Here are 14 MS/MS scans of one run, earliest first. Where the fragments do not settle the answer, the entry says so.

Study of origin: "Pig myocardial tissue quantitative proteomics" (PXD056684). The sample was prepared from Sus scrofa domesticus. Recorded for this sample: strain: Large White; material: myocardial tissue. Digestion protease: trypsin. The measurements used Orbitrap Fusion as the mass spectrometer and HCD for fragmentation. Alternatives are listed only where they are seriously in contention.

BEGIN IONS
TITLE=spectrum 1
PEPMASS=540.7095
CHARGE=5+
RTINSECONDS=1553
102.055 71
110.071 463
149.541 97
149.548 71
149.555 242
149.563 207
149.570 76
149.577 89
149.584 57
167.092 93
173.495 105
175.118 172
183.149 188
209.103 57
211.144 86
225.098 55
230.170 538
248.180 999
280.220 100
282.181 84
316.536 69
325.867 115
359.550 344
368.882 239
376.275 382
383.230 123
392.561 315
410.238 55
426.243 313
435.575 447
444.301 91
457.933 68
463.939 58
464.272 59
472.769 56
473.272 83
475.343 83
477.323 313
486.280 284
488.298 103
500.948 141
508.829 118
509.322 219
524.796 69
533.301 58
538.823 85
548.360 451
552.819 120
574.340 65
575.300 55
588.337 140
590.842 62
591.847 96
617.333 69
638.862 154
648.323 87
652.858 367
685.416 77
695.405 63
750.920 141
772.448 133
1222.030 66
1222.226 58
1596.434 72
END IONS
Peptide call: (tmt)-K(tmt)GHH(cam)EAELTPLAQSHATK(tmt)
Certainty: 0.35
Runners-up: (tmt)-K(tmt)GH(cam)HEAELTPLAQSHATK(tmt), probability 0.35
Same sequence; the site is what is uncertain.
Fragment ions (best match): imm E = 102.055, imm H = 110.071, internal PL-CO = 183.149, internal HA = 209.103, internal PL = 211.144, internal SH = 225.098, tag ion = 230.170, internal PLA = 282.181, b4^3 = 325.867, b5^3 = 368.882, y1 = 376.275, internal TPLA = 383.230, b6^3 = 392.561, internal PLAQ = 410.238, b7^3 = 435.575, b8^3 = 473.272, y2 = 477.323, y7^2 = 486.280, b4^2 = 488.298, y3 = 548.360, b5^2 = 552.819, b6^2 = 588.337, b7^2 = 652.858, y4 = 685.416, b9-H2O^2 = 750.920, y5 = 772.448

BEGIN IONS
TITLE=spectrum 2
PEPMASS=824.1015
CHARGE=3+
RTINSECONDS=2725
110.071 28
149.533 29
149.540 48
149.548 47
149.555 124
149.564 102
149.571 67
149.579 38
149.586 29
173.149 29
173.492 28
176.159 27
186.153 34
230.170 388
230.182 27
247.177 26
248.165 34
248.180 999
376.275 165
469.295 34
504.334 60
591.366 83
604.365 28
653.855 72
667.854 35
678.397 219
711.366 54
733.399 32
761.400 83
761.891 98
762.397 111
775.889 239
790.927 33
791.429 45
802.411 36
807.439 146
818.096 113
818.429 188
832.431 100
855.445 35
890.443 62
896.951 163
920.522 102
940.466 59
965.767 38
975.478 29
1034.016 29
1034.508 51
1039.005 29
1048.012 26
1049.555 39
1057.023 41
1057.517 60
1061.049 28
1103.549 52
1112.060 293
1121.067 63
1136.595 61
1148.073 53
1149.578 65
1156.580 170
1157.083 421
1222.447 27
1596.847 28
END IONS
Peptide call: (tmt)-QK(tmt)YEESQ(-nh3)SELESSQK(tmt)
Certainty: 0.40
Runners-up: (tmt)-Q(-nh3)K(tmt)YEESQSELESSQK(tmt), probability 0.35
Same sequence; the site is what is uncertain.
Fragment ions (best match): tag ion = 230.170, y1 = 376.275, y2 = 504.334, y3 = 591.366, b7^2 = 667.854, y4 = 678.397, b8^2 = 711.366, b9^2 = 775.889, y5 = 807.439, p-H2O^3 = 818.096, p-NH3^3 = 818.429, b10^2 = 832.431, b11^2 = 896.951, y6 = 920.522, b12^2 = 940.466, b13-NH3^2 = 975.478, b14-H2O^2 = 1039.005, b14^2 = 1048.012, y7 = 1049.555, y8 = 1136.595

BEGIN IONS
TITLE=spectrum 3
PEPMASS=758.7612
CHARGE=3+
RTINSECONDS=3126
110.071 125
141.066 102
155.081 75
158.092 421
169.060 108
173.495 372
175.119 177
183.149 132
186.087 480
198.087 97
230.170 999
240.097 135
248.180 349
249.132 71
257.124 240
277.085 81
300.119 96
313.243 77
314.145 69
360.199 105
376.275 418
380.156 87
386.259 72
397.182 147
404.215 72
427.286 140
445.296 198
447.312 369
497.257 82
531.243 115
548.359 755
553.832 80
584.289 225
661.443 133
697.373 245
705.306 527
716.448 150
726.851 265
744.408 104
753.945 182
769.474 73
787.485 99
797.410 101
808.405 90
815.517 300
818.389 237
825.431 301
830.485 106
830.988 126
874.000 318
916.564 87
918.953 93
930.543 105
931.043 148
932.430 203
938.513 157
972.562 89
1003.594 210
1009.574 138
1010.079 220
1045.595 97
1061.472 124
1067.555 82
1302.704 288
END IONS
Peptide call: NAAGTISK(tmt)PSDSTGPITAK(tmt)
Certainty: 0.99
Share of listed intensity explained: 52% | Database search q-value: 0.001
Fragment ions: a2 = 158.092, b2-NH3 = 169.060, b2 = 186.087, tag ion = 230.170, b3-NH3 = 240.097, b3 = 257.124, internal PSD = 300.119, b4 = 314.145, y1 = 376.275, b5-H2O = 397.182, y2 = 447.312, y3 = 548.359, y4 = 661.443, y6 = 815.517, y12^2 = 830.485, y12^2+i = 830.988, y13^2 = 874.000, y7 = 916.564, y14^2 = 930.543, y14^2+i = 931.043, b8 = 972.562, y8 = 1003.594, y16^2 = 1009.574, y16^2+i = 1010.079, y11 = 1302.704

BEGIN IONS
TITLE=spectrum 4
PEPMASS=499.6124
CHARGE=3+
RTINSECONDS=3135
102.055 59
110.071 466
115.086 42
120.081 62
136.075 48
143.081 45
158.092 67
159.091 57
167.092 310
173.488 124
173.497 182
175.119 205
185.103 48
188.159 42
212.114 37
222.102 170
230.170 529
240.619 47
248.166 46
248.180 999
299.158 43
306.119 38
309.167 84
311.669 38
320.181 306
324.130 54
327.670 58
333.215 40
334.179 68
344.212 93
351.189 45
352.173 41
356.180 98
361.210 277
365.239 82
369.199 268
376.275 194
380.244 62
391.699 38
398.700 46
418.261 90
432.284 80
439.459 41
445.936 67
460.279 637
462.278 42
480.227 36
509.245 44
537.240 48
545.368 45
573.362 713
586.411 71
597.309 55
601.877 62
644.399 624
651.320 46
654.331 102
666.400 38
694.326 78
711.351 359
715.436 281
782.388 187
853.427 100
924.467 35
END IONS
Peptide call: (tmt)-MVLAAAGGVEH(cam)R
Certainty: 0.90
Share of listed intensity explained: 62% | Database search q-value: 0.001
Fragment ions: imm E = 102.055, imm H = 110.071, internal AA-CO = 115.086, internal AA = 143.081, y1-NH3 = 158.092, y1 = 175.119, y2^2 = 185.103, tag ion = 230.170, y3-H2O^2 = 240.619, y4^2 = 299.158, internal EH(cam)-H2O = 306.119, internal EH(cam) = 324.130, y5^2 = 327.670, a1 = 333.215, y2-H2O = 351.189, y2-NH3 = 352.173, y6^2 = 356.180, b1 = 361.210, y2 = 369.199, y7^2 = 391.699, a2 = 432.284, b2 = 460.279, y3-H2O = 480.227, a3 = 545.368, b3 = 573.362, y4 = 597.309, b4 = 644.399, y5 = 654.331, y6-NH3 = 694.326, y6 = 711.351, b5 = 715.436, y7 = 782.388, y8 = 853.427, y9 = 924.467

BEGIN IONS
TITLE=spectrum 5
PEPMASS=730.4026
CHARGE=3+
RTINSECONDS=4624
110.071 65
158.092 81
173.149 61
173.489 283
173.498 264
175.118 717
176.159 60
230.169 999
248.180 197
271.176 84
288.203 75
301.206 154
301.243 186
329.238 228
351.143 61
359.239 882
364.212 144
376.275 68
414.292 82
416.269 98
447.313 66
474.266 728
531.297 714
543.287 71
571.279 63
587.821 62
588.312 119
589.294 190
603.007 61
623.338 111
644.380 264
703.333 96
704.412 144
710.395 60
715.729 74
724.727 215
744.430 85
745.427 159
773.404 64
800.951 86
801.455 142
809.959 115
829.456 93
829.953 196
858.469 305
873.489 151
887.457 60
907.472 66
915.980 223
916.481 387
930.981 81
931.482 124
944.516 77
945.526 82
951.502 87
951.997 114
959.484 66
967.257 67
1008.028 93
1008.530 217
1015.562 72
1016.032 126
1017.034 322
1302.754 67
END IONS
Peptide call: (tmt)-VSDLTQAANK(tmt)NN(deam)DALR
Certainty: 0.75
Runners-up: (tmt)-VSDLTQAANK(tmt)N(deam)NDALR, probability 0.20
Same sequence; the site is what is uncertain.
Fragment ions (best match): y1-NH3 = 158.092, y1 = 175.118, tag ion = 230.169, y2-NH3 = 271.176, y2 = 288.203, a1 = 301.243, b1 = 329.238, y3 = 359.239, b2 = 416.269, y4 = 474.266, b3 = 531.297, y5-H2O = 571.279, y8^2 = 587.821, y5 = 589.294, y9^2 = 623.338, b4 = 644.380, y6 = 703.333, p-NH3^3 = 724.727, b5 = 745.427, y12^2 = 773.404, b11^2 = 800.951, b11^2+i = 801.455, y13^2 = 829.953, b12^2 = 858.469, b6 = 873.489, y14^2 = 887.457, b13-NH3^2 = 907.472, b13^2 = 915.980, b13^2+i = 916.481, y15^2 = 930.981, y15^2+i = 931.482, b7 = 944.516, b7+i = 945.526, b14^2 = 951.502, b14^2+i = 951.997, b8 = 1015.562

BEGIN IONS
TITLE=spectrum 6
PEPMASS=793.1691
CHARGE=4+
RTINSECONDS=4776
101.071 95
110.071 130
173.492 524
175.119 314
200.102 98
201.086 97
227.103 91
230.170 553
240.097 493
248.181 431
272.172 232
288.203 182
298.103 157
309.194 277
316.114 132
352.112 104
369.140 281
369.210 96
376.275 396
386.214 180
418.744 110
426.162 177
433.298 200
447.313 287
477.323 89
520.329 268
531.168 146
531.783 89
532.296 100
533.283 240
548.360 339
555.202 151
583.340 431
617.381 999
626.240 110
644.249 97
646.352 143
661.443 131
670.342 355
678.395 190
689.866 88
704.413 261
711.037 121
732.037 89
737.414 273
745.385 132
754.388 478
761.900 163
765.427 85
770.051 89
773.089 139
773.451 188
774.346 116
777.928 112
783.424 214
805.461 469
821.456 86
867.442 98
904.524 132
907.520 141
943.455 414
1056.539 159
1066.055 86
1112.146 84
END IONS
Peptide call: (tmt)-QGPAPGVASTPTQN(deam)GLQQATGTAQSNTK(tmt)
Certainty: 0.45
Runners-up: (tmt)-QGPAPGVASTPTQNGLQQATGTAQSNTK(tmt) with an M+1 precursor, probability 0.05
Either deamidation, or the instrument picked a heavier isotope.
Fragment ions (best match): imm Q = 101.071, tag ion = 230.170, y1 = 376.275, y2 = 477.323, b4 = 583.340, y4 = 678.395, b6 = 737.414, b8 = 907.520

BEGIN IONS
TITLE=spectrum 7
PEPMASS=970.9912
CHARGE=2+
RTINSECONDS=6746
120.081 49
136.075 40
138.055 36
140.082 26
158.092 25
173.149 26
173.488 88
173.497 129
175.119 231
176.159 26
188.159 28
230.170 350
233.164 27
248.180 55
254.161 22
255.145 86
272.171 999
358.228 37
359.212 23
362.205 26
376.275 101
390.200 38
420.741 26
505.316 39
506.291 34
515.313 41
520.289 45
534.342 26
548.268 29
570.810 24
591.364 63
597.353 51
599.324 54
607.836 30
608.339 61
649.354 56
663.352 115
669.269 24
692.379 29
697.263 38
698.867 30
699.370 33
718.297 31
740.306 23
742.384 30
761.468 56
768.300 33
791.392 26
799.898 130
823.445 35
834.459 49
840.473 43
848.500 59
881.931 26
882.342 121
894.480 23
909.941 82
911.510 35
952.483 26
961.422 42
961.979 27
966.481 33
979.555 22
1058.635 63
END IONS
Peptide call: (tmt)-QC(cam)VNDDVMMIEK(tmt) with an M+1 precursor
Certainty: 0.25
Fragment ions: tag ion = 230.170, b1 = 358.228, y1 = 376.275, y2 = 505.316, b6 = 961.422, p-NH3^2 = 961.979, y6 = 979.555

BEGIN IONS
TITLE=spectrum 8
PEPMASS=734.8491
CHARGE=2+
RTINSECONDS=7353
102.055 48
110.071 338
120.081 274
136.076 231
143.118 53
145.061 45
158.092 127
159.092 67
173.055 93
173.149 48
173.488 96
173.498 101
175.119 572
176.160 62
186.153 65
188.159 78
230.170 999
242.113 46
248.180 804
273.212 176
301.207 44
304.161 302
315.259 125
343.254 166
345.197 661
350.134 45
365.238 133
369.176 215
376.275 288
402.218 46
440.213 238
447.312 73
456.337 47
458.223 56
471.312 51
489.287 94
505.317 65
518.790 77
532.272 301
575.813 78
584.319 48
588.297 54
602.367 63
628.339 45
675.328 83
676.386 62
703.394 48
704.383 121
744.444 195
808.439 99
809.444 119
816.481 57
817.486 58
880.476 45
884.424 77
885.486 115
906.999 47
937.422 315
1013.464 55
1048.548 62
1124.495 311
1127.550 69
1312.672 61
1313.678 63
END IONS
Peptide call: (tmt)-N(deam)GWSFDVEER
Certainty: 0.99
Share of listed intensity explained: 43% | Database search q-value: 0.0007
Fragment ions: imm E = 102.055, imm F = 120.081, y1-NH3 = 158.092, imm W = 159.092, y1 = 175.119, tag ion = 230.170, y2 = 304.161, b1 = 345.197, internal SFD = 350.134, b2 = 402.218, y4 = 532.272, b3 = 588.297, b4 = 675.328, b6 = 937.422, y9 = 1124.495

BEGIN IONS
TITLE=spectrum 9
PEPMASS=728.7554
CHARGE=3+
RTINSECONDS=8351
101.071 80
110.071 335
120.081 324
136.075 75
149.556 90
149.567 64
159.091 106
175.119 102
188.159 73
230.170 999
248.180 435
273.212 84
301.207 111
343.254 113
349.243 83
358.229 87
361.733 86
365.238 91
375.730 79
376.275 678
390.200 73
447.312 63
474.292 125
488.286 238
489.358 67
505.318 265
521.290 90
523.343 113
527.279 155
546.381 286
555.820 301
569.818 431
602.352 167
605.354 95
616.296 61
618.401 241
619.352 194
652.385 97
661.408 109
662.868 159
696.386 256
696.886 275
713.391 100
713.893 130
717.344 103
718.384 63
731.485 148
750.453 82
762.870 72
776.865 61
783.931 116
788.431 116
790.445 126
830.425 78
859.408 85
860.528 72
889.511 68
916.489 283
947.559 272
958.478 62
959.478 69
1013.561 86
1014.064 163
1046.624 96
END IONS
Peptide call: (tmt)-IMQWQHLQVEN(deam)GLK(tmt) with an M+1 precursor
Certainty: 0.90
Share of listed intensity explained: 37%
Fragment ions: imm Q = 101.071, imm H = 110.071, imm W = 159.091, tag ion = 230.170, b1 = 343.254, y1 = 376.275, b2 = 474.292, y2 = 489.358, b6^2 = 527.279, y3 = 546.381, b3 = 602.352, y4 = 661.408, b4 = 788.431, y5 = 790.445, y6 = 889.511, b5 = 916.489

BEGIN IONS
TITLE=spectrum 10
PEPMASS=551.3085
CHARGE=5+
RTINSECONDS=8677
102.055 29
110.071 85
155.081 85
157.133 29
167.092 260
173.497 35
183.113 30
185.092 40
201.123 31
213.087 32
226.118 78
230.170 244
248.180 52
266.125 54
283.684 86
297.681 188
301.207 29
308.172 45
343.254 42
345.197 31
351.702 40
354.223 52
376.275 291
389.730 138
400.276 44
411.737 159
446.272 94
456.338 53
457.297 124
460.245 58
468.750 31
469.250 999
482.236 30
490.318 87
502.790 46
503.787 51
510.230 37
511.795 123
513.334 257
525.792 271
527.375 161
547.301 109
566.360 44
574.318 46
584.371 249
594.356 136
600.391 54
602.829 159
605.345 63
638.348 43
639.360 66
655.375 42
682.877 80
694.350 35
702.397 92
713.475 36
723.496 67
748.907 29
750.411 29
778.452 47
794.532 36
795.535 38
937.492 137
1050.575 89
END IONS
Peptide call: (tmt)-AVGHLDDLPGALSALSDLH(cam)AHK(tmt)
Certainty: 0.90
Share of listed intensity explained: 73% | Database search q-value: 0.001
Fragment ions: imm H = 110.071, internal PG = 155.081, internal LS-H2O = 183.113, internal LS = 201.123, internal PGA = 226.118, tag ion = 230.170, internal H(cam)A = 266.125, b4^2 = 297.681, b1 = 301.207, internal LH(cam) = 308.172, b5^2 = 354.223, y1 = 376.275, y4^2 = 389.730, b2 = 400.276, b6^2 = 411.737, y5^2 = 446.272, b3 = 457.297, b7-H2O^2 = 460.245, b7^2 = 469.250, y6^2 = 503.787, internal SDLH(cam) = 510.230, y2 = 513.334, b8^2 = 525.792, y7^2 = 547.301, y3-H2O = 566.360, b9^2 = 574.318, y3 = 584.371, b4 = 594.356, b10^2 = 602.829, b11^2 = 638.348, y9^2 = 639.360, y10^2 = 682.877, y4 = 778.452, b7 = 937.492, b8 = 1050.575

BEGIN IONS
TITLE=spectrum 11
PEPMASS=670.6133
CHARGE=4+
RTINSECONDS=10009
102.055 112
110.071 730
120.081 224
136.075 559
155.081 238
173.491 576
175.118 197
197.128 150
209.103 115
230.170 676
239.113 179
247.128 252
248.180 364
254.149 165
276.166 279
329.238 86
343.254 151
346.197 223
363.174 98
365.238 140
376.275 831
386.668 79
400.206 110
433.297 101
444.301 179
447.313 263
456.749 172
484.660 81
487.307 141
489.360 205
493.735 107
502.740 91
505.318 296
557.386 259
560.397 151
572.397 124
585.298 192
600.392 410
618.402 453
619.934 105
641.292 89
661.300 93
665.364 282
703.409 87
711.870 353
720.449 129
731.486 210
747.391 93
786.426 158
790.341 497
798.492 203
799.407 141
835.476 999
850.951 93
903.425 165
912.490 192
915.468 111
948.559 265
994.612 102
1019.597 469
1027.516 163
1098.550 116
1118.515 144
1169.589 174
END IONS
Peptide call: (tmt)-LTLYDIAHTPGVAADLSH(cam)IETR
Certainty: 0.70
Fragment ions: imm E = 102.055, imm H = 110.071, imm Y = 136.075, y1 = 175.118, tag ion = 230.170, internal PGV = 254.149, y2 = 276.166, b1 = 343.254, y6^2 = 400.206, b2 = 444.301, y7^2 = 456.749, b3 = 557.386, y10^2 = 585.298, y13^2 = 711.870, b4 = 720.449, y6 = 799.407, b5 = 835.476, y7 = 912.490, b6 = 948.559, b7 = 1019.597, y8 = 1027.516, y9 = 1098.550, y10 = 1169.589

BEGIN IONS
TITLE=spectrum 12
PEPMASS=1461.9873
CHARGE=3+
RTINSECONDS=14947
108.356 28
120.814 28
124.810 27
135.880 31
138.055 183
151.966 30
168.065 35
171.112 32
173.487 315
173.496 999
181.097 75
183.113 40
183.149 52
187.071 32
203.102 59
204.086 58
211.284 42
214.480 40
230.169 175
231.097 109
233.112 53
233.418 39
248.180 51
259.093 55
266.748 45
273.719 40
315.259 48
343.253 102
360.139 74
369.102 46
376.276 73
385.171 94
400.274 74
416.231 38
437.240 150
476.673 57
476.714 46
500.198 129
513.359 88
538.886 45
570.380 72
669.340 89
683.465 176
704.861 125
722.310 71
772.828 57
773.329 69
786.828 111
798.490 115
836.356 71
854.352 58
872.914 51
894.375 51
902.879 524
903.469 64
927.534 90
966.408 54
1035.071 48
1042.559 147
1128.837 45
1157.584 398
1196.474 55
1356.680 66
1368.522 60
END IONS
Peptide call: (tmt)-LGLGIDEDDPTADDSSAAVTEEM(ox)PPLEGDDDTSRMEEVD with an M+2 precursor
Certainty: 0.70
Runners-up: (tmt)-LGLGIDEDDP(ox)TADDSSAAVTEEMPPLEGDDDTSRMEEVD with an M+2 precursor, probability 0.15
Same sequence; the site is what is uncertain.
Fragment ions (best match): tag ion = 230.169, y2 = 233.112, a1 = 315.259, b1 = 343.253, internal TEE = 360.139, internal DPTA = 385.171, b2 = 400.274, internal PPLE = 437.240, internal PTADD = 500.198, b3 = 513.359, b4 = 570.380, b5 = 683.465, b6 = 798.490, y15^2 = 854.352, y16^2 = 902.879, b7 = 927.534, y8 = 966.408, b8 = 1042.559, b9 = 1157.584, y10 = 1196.474, y12 = 1368.522

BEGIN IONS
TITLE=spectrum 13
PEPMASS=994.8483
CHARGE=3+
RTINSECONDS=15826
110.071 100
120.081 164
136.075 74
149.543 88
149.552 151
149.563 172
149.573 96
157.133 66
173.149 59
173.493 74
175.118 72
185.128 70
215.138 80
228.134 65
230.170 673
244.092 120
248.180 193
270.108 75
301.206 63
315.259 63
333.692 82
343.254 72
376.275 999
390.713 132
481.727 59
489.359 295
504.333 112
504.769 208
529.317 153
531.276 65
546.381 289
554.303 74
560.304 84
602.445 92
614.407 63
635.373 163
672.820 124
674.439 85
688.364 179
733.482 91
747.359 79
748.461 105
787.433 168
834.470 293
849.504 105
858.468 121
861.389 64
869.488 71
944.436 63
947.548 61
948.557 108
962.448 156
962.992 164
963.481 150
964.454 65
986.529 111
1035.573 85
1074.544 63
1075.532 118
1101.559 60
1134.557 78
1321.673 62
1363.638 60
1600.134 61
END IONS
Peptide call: (tmt)-AC(cam)VQVAQDC(cam)GTDALDLWTLMQK(tmt) with an M+1 precursor
Certainty: 0.90
Share of listed intensity explained: 35% | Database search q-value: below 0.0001
Fragment ions: tag ion = 230.170, b1 = 301.206, y1 = 376.275, y2 = 504.333, b3 = 560.304, y3 = 635.373, b4 = 688.364, y4 = 748.461, b5 = 787.433, y5 = 849.504, b6 = 858.468, b7 = 986.529, b8 = 1101.559

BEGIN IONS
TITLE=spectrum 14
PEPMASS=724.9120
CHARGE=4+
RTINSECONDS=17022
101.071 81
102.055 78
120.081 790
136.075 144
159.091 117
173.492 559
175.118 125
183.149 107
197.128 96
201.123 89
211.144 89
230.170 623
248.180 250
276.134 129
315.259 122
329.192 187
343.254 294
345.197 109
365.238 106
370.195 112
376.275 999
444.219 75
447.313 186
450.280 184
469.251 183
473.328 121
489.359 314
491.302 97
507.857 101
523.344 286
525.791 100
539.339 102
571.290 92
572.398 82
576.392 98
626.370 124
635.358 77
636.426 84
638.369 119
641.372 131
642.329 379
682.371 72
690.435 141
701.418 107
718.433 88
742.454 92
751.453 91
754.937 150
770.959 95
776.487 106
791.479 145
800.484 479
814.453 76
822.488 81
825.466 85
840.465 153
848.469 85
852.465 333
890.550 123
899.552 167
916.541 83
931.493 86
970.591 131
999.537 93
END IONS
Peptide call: (tmt)-LHEEAQLLAELSDQAAAVTWLK(tmt) with an M+2 precursor
Certainty: 0.70
Fragment ions: imm Q = 101.071, imm E = 102.055, imm W = 159.091, tag ion = 230.170, a1 = 315.259, b1 = 343.254, y1 = 376.275, b6^2 = 469.251, y2 = 489.359, b7^2 = 525.791, b10^2 = 682.371, y4 = 776.487